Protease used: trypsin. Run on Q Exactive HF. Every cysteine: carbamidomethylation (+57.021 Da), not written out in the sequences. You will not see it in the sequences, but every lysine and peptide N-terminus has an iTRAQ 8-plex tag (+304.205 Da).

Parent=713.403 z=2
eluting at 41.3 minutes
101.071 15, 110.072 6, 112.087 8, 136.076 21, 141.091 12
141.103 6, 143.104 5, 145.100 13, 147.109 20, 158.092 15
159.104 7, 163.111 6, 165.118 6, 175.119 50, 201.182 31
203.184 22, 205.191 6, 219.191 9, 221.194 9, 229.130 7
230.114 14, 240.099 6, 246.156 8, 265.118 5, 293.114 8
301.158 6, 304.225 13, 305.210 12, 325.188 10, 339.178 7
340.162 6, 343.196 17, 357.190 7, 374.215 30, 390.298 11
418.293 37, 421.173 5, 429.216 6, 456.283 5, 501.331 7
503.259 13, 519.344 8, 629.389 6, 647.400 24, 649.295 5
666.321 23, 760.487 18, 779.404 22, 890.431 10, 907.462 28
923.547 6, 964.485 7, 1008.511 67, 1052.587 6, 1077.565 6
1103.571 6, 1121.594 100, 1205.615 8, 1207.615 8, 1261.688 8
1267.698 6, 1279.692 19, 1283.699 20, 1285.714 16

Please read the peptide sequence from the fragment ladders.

The precursor, m/z 713.403 with charge state 2+, has neutral mass 1424.791 Da.

y series, reading in from the C-terminus, initial value water plus a proton (19.018):
y1 175.119: +156.101 = R
y2 246.156: +71.037 = A
y3 374.215: +128.059 = Q
y4 503.259: +129.044 = E
y5 666.321: +163.062 = Y
y6 779.404: +113.083 = L/I
y7 907.462: +128.058 = Q
y8 1008.511: +101.049 = T
Beyond the last y ion, up to the whole peptide (MH+): 417.29 = L/I with the terminal +304.21

Series: b; read from: N-terminus; start: a proton (1.007):
b1 418.293: +417.286 = L/I with the terminal +304.21
b2 519.344: +101.051 = T
b3 647.400: +128.056 = Q
b4 760.487: +113.087 = L/I
b5 923.547: +163.060 = Y
b6 1052.587: +129.040 = E
Remainder from the last b ion to MH+ minus water: 355.20 = a gap, not read here

The peptide that matches is LTQLYEQAR, with a calculated mass of 1424.793 Da. Note that the steps do not separate L from I.

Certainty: almost certain, 99%
Interpreted peaks: 175.12 y1, 246.16 y2, 374.22 y3, 503.26 y4, 666.32 y5, 779.40 y6, 907.46 y7, 1008.51 y8, 418.29 b1, 519.34 b2, 647.40 b3, 760.49 b4, 923.55 b5, 1052.59 b6, 158.09 y1-NH3, 229.13 y2-NH3, 357.19 y3-NH3, 649.30 y5-NH3, 890.43 y7-NH3, 501.33 b2-H2O, 629.39 b3-H2O, 390.30 a1, 230.11 internal TQ, 265.12 internal YE-CO, 293.11 internal YE, 325.19 internal TQL-H2O, 343.20 internal TQL, 421.17 internal YEQ, 101.07 immonium Q, 112.09 immonium R-NH3, 136.08 immonium Y, 305.21 tag ion